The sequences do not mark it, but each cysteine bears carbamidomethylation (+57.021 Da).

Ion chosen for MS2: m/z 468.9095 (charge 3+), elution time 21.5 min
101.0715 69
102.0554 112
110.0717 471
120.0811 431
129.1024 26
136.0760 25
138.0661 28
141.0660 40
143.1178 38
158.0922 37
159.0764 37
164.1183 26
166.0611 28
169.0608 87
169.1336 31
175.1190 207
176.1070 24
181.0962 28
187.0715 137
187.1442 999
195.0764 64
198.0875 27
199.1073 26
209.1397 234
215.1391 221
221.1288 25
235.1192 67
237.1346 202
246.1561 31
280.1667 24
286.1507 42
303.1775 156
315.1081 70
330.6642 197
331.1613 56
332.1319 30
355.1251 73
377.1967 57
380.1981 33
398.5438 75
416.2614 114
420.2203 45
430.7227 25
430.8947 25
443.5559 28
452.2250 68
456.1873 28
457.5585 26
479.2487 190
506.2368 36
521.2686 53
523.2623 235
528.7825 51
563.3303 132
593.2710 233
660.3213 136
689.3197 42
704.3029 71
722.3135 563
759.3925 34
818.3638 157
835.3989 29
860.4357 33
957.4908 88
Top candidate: NPHVPTVHANYR
Confidence in the match: very high, 99%
Modifications: none
Matched intensity: 29%
Backbone bonds with an ion: 10 of 11
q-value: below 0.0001
Source protein: coproporphyrinogen oxidase (hemF, Q1CXJ4)
Residues whose order the peaks leave open: N10-Y11
What each peak is:
mz,ion
175.12,y1
452.23,y3
523.26,y4
660.32,y5
330.66,y5^2
759.39,y6
380.20,y6^2
860.44,y7
430.72,y7^2
957.49,y8
479.25,y8^2
528.78,y9^2
398.54,y10^3
430.89,y11^3
158.09,y1-NH3
506.24,y4-NH3
195.08,b2-NH3
332.13,b3-NH3
110.07,imm(H)
136.08,imm(Y)

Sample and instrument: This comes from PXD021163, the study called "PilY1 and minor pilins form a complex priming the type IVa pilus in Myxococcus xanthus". The origin of the sample is Myxococcus xanthus DK 1622. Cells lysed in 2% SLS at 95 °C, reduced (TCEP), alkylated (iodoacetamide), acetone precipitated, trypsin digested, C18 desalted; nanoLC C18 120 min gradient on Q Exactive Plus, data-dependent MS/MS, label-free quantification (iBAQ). Peptides were generated by digestion with trypsin.